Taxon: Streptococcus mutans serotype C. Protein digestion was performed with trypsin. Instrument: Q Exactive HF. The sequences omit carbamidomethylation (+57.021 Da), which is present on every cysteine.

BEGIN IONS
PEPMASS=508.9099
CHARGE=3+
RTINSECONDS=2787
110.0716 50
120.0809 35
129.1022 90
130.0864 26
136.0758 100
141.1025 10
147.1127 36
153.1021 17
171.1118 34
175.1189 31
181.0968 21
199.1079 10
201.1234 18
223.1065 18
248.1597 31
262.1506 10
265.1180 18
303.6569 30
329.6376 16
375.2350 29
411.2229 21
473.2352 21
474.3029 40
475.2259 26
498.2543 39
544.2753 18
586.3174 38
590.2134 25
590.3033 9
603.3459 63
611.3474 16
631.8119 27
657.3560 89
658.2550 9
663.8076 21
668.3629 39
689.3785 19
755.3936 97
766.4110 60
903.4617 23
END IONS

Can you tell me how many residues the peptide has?
Residue count: 12.

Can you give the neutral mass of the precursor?
First m/z − 1.00728, then × 3: 1523.708 Da.

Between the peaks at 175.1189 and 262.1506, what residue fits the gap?
The distance between the peaks is 87.0317, which fits the residue mass of serine (S), 87.0320.

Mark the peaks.
y1	175.12
y2	262.15
y3	375.24
y4	474.30
y5	603.35
y6	766.41
y7	903.46
y10 2+	663.81
y11 3+	475.23
b2	199.11
y5-NH3	586.32
y10-CH4SO 2+	631.81
b2-H2O	181.10
a2	171.11
int. IS	201.12
H immonium	110.07
F immonium	120.08
Y immonium	136.08

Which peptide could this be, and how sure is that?
TPM[Oxidation]FEHYEVISR 99%
Apparently also in the isolation window: TGKADIAISGLSYTK (3+), giving y1 147.11, y2 248.16, y3 411.22, b5 473.24, y4 498.25, b7 657.36, y6 668.36, y7 755.39